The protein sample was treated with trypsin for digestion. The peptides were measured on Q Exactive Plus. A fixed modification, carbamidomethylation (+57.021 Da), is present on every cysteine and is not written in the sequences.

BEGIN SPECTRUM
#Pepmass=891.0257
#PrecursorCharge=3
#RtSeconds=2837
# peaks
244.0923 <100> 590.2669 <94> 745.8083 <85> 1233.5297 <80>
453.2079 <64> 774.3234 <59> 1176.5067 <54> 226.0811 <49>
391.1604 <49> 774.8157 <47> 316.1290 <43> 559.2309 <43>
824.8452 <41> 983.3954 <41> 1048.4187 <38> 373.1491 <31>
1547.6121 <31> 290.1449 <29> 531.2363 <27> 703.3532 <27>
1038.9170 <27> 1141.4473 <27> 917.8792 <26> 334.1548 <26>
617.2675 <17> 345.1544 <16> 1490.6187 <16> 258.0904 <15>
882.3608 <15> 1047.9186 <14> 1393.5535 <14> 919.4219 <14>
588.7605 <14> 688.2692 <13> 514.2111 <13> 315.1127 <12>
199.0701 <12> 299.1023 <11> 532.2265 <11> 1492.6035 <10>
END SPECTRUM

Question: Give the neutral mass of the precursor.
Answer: 2670.055 Da, i.e. (m/z − 1.00728) × 3.

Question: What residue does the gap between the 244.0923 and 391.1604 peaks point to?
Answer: It works out to 147.0681, which fits phenylalanine (F) (residue mass 147.0684).

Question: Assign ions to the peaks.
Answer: 226.0811 [b2-H2O]; 244.0923 [b2]; 258.0904 [internal PC]; 290.1449 [y2]; 315.1127 [internal GPC]; 316.1290 [internal WE]; 334.1548 [internal FW]; 373.1491 [b3-H2O]; 391.1604 [b3]; 453.2079 [y3]; 559.2309 [b4-H2O]; 588.7605 [y9 2+]; 590.2669 [y4]; 617.2675 [y10 2+]; 688.2692 [b5-H2O]; 703.3532 [y5]; 745.8083 [y12 2+]; 774.3234 [y13 2+]; 824.8452 [y14 2+]; 882.3608 [y15 2+]; 917.8792 [y16 2+]; 919.4219 [y7]; 983.3954 [y17 2+]; 1038.9170 [y18-H2O 2+]; 1047.9186 [y18 2+]; 1176.5067 [y9]; 1233.5297 [y10]; 1393.5535 [y11]; 1490.6187 [y12]

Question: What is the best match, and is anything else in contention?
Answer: ENFWEMADTGPCGPCSEIHYDR
Confidence: confident, 99%
Alternatives: nothing close

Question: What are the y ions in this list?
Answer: y2, y3, y4, y5, y7, y9, y10, y11, y12, y13, y14, y15, y16, y17 and y18.